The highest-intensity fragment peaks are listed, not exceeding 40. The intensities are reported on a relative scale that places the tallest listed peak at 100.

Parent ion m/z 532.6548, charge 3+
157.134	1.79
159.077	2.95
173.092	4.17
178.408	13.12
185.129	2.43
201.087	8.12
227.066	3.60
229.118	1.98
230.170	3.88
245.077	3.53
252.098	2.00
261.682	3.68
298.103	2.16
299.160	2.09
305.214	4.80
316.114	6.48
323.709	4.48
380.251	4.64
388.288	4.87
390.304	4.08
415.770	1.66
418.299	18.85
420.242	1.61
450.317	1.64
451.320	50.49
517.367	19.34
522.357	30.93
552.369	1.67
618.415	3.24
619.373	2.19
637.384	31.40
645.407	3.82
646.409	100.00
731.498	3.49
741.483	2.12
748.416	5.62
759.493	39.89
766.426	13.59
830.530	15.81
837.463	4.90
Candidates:
1. [TMTpro]-IVELAEDAK[TMTpro] 0.99
PTMs: a TMTpro tag on the N-terminus and a TMTpro tag on K9 | Molecular formula: C59[13C]14H124N12[15N]4O22 | Precursor error: -0.1 ppm | Explained intensity: 89% | Peptide ends: one end was not made by the enzyme | Order not fixed by the main ion series: none
Assigned peaks: 157.134 -> LA-CO internal, 173.092 -> AE-CO internal, 185.129 -> LA internal, 201.087 -> AE internal, 227.066 -> ED-H2O internal, 229.118 -> VE internal, 245.077 -> ED internal, 261.682 -> y2^2, 298.103 -> AED-H2O internal, 305.214 -> cleaved tag, 316.114 -> AED internal, 390.304 -> a1, 418.299 -> b1, 451.320 -> y1, 517.367 -> b2, 522.357 -> y2, 618.415 -> a3, 619.373 -> y3-H2O, 637.384 -> y3, 646.409 -> b3, 731.498 -> a4, 741.483 -> b4-H2O, 748.416 -> y4-H2O, 759.493 -> b4, 766.426 -> y4, 830.530 -> b5, 837.463 -> y5

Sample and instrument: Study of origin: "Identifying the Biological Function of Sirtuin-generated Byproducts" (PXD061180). The analysed material came from Homo sapiens. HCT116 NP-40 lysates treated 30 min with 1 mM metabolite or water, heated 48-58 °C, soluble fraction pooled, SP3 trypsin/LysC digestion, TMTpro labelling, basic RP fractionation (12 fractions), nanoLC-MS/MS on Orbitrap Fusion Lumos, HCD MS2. For digestion, trypsin was used. MS/MS on Orbitrap Fusion Lumos, fragmentation by HCD.